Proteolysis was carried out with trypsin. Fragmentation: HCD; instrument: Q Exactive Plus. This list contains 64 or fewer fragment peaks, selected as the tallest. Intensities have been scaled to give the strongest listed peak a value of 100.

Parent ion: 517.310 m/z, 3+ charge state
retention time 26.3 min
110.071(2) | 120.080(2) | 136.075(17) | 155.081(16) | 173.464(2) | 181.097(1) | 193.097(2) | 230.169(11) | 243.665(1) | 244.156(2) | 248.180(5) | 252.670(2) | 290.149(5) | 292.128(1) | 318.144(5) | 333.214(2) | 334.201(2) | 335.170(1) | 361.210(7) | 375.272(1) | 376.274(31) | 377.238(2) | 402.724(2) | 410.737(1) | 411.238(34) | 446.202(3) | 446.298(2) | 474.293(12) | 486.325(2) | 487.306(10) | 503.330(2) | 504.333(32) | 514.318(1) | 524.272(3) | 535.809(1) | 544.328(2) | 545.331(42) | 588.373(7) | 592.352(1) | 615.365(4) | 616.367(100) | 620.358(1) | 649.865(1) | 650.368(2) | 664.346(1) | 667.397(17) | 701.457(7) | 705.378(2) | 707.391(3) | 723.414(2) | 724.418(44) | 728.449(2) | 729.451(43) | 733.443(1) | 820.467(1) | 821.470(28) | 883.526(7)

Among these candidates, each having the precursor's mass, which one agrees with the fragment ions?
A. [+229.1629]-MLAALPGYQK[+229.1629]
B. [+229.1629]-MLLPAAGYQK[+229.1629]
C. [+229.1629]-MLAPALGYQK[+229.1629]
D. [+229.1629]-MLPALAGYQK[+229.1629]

A fits best.

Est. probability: 99%
Peak assignments: 376.274 -> y1 +K[+229.1629]; 504.333 -> y2 +Q; 252.670 -> y2++; 667.397 -> y3 +Y; 334.201 -> y3++; 724.418 -> y4 +G; 821.470 -> y5 +P; 411.238 -> y5++; 361.210 -> b1 +[+229.1629]-M; 474.293 -> b2 +L; 545.331 -> b3 +A; 616.367 -> b4 +A; 729.451 -> b5 +L; 883.526 -> b7 +PG; 486.325 -> y2-H2O; 487.306 -> y2-NH3; 244.156 -> y2-NH3++; 650.368 -> y3-NH3; 707.391 -> y4-NH3; 402.724 -> y5-NH3++; 333.214 -> a1; 446.298 -> a2; 588.373 -> a4; 701.457 -> a5; 155.081 -> int. PG; 292.128 -> int. YQ; 318.144 -> int. PGY; 446.202 -> int. PGYQ; 136.075 -> imm(Y); 230.169 -> whole tag